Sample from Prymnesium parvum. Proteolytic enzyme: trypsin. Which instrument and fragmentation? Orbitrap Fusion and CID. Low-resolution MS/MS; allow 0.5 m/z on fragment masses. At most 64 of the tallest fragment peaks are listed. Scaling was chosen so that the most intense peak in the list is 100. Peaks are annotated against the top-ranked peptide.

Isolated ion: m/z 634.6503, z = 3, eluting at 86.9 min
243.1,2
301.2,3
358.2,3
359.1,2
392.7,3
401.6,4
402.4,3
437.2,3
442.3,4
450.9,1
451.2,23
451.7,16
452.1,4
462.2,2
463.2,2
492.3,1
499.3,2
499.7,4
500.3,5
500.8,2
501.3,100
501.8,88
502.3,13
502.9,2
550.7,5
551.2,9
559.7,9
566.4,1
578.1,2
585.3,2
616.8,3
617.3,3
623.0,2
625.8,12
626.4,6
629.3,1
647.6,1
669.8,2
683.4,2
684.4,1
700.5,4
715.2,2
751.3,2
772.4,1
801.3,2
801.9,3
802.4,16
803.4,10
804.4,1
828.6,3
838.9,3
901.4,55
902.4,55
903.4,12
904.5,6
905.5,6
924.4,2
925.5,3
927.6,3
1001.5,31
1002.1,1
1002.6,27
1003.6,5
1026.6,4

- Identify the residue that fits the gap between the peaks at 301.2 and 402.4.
  With a residue mass of 101.0, threonine (T) matches the gap of 101.2.

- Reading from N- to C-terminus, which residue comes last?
  Lysine, written K.

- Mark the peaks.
  - y3 +PGK, 301.2
- y4 +T, 402.4
- y9, 1001.5
- y9 2+, 501.3
- y10 2+ +V, 551.2
- b4, 462.2
- b7 +PGW, 802.4
- b7 2+, 401.6
- b8 +V, 901.4
- b8 2+, 451.2
- b9 2+ +P, 499.7
- b14 2+, 801.3
- b7 M+1, 803.4

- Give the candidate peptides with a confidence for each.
  - SMKDPGWVPPELYTPGK	almost certain

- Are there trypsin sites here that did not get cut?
  The enzyme failed to cut after K3, giving a count of 1.

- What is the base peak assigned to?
  Identity of m/z 501.3: y9 2+ - the last 9 residues (PPELYTPGK), charge 2+.

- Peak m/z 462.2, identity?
  The ion observed at m/z 462.2 is b4. It represents the first 4 residues (SMKD), charge 1+.

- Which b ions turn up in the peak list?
  b4, b7, b8, b9 and b14.